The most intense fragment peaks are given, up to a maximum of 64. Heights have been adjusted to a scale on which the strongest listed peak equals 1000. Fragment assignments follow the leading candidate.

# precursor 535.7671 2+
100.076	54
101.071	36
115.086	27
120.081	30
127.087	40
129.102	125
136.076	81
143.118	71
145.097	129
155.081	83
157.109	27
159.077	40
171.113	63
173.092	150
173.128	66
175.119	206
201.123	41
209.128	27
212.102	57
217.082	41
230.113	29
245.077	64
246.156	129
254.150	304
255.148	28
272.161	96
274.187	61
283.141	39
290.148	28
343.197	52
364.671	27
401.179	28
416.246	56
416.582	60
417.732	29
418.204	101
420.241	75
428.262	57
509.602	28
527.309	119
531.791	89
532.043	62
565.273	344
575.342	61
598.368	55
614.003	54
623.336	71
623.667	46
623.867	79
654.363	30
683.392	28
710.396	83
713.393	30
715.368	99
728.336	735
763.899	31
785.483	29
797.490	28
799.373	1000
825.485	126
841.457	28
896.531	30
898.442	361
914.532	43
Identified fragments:
101.07  Q immonium
120.08  F immonium
136.08  Y immonium
143.12  VA-CO internal
145.10  a2
155.08  b2-H2O
157.11  y1-H2O
171.11  VA internal
173.09  b2
173.13  TV-CO internal
175.12  y1
201.12  TV internal
254.15  b3-H2O
272.16  b3
283.14  y4(2+)
290.15  y2
343.20  b4
364.67  y5(2+)
401.18  y3-NH3
418.20  y3
565.27  y4
728.34  y5
799.37  y6
898.44  y7
Top hit: ATVAYFQDR (confidence 0.99)
Elemental formula: C48H71N13O15
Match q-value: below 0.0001
Protein match: Type III restriction protein res subunit (Amuc_1522, B2ULF6)
Location: 618-626
Species: Akkermansia muciniphila
Observed mass: 1069.520 Da
Residues the ladder does not order: A1-T2

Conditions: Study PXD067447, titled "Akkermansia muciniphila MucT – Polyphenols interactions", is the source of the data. Sample organism: Akkermansia muciniphila ATCC BAA-835. Conditions of this sample: strain: MucT (ATCC BAA-835); material: cells; medium: basal medium; treatment: vehicle control; time: 21 h. The proteins had been digested by trypsin. The instrument was Orbitrap Exploris 480, and the fragmentation method was HCD.